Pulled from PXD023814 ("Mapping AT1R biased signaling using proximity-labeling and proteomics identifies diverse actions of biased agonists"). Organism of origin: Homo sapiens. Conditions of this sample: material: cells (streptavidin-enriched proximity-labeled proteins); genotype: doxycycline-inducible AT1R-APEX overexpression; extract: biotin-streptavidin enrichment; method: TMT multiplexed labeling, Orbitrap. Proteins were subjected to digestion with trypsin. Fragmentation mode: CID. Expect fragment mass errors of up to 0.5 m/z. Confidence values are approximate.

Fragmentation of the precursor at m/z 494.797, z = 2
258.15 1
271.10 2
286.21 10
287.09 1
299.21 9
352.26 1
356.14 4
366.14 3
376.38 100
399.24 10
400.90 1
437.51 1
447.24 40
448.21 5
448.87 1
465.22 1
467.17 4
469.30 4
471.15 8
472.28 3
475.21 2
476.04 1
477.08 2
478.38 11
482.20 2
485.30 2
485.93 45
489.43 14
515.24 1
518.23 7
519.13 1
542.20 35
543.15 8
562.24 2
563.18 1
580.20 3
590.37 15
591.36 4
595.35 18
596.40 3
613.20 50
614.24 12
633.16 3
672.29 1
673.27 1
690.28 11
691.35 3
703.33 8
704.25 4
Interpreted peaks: 376.38 y1, 613.20 b6, 485.93 p-H2O^2, 595.35 b6-H2O, 590.37 y3, 614.24 b6 iso1, 399.24 b4, 591.36 y3 iso1, 596.40 b6-H2O iso1
What it could be: {"[Acetyl]-DLGAITK[TMT6plex]": "about even", "[Acetyl]-DLGATIK[TMT6plex]": "less likely", "[Acetyl]-DLGALTK[TMT6plex]": "less likely"}